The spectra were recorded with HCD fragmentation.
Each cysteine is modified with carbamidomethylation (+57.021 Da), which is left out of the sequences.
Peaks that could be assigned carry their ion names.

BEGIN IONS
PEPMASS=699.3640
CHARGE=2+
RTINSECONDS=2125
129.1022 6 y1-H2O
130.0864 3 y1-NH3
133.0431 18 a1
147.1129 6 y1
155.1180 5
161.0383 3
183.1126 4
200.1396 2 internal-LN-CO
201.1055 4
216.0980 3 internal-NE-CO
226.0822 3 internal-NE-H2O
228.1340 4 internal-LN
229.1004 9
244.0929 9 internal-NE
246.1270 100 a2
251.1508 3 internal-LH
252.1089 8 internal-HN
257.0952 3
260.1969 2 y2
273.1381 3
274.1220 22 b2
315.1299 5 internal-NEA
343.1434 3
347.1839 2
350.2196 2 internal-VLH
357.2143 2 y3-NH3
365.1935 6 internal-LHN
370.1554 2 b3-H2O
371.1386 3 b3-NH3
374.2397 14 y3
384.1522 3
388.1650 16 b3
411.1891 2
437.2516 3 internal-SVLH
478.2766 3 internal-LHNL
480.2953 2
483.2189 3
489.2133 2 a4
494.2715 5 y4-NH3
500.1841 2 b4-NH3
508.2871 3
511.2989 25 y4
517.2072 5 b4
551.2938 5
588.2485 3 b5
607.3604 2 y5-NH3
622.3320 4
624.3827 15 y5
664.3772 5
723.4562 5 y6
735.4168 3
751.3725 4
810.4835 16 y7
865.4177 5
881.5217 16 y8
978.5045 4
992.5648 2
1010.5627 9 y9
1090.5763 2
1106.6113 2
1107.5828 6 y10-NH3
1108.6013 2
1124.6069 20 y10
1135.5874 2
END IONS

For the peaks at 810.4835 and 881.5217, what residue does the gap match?
The gap comes to 71.0382. The residue that fits is alanine (A), residue mass 71.0371.

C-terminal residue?
Lysine (K).

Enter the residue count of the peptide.
It contains 12 residues.

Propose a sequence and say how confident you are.
CLNEASVLHNLK
ID confidence: 99%
Also possible: -

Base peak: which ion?
The annotation at m/z 246.1270 is a2, which stands for the first 2 residues (CL), charge 1+, minus CO.